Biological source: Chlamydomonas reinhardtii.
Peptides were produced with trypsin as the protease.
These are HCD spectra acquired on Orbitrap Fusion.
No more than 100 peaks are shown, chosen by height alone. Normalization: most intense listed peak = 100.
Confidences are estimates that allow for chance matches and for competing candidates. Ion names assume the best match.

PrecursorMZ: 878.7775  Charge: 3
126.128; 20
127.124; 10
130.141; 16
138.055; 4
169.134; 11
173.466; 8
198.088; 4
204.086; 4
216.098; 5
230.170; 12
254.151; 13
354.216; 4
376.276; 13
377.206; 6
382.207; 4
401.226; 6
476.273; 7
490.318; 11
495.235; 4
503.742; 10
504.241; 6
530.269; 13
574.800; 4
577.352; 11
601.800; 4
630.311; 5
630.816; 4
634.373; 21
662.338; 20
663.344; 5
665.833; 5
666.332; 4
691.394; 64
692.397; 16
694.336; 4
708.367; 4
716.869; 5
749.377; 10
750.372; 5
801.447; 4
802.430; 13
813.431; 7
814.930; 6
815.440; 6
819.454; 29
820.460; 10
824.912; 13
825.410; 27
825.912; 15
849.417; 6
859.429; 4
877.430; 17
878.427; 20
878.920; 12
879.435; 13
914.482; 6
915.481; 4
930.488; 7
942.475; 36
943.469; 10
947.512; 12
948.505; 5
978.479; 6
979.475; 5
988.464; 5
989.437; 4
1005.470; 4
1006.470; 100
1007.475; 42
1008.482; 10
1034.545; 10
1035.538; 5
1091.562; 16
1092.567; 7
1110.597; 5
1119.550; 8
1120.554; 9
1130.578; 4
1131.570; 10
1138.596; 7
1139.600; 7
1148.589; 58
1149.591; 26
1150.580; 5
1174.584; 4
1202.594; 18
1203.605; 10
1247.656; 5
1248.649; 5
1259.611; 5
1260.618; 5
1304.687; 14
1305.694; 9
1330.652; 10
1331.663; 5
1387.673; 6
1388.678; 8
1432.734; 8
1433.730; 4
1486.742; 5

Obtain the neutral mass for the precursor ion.
Multiplying (m/z − 1.00728) by 3 gives a neutral mass of 2633.311 Da.

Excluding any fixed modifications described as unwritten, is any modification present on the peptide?
Yes, the peptide carries a TMT 6/10/11-plex tag on the N-terminus, oxidation on M1 and a TMT 6/10/11-plex tag on K23.

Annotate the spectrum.
y1 = 376.276; y2 = 490.318; y3 = 577.352; y4 = 634.373; y5 = 691.394; y6 = 819.454; y7 = 947.512; y8 = 1034.545; y9 = 1091.562; y10 = 1148.589; y10^2 = 574.800; y11 = 1247.656; y12 = 1304.687; y14 = 1432.734; y14^2 = 716.869; y16^2 = 814.930; b1 = 377.206; b2 = 476.273; b4 = 662.338; b5 = 749.377; b7 = 1006.470; b9 = 1202.594; b10 = 1259.611; b11 = 1330.652; b12 = 1387.673; b13 = 1486.742; y6-H2O = 801.447; y6-NH3 = 802.430; y6-H2O^2 = 401.226; y7-NH3 = 930.488; y10-H2O = 1130.578; y10-NH3 = 1131.570; y19-NH3^2 = 978.479; y22-H2O^2 = 1120.554; b6-CH4SO = 813.431; b7-CH4SO = 942.475; b7-H2O = 988.464; b7-NH3 = 989.437; b9-CH4SO = 1138.596; SQ-H2O internal = 198.088; SQ internal = 216.098; PVG internal = 254.151; PVGAG internal = 382.207; whole tag = 230.170; reporter ion = 126.128; reporter ion = 127.124; reporter ion = 130.141; b4 isotope = 663.344; y5 isotope = 692.397; y6 isotope = 820.460; b7 isotope = 1007.475; b7 2nd isotope = 1008.482; y9 isotope = 1092.567; b9-CH4SO isotope = 1139.600; y10 isotope = 1149.591; b9 isotope = 1203.605; y11 isotope = 1248.649; b10 isotope = 1260.618; y12 isotope = 1305.694; b11 isotope = 1331.663; b12 isotope = 1388.678; y14 isotope = 1433.730

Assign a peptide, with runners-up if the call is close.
{"[+229.1629]-M[+15.9949]VGESQEPVGAGVGGSQQGGSNK[+229.1629]": "very strong"}

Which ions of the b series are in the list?
b1, b2, b4, b5, b7, b9, b10, b11, b12 and b13.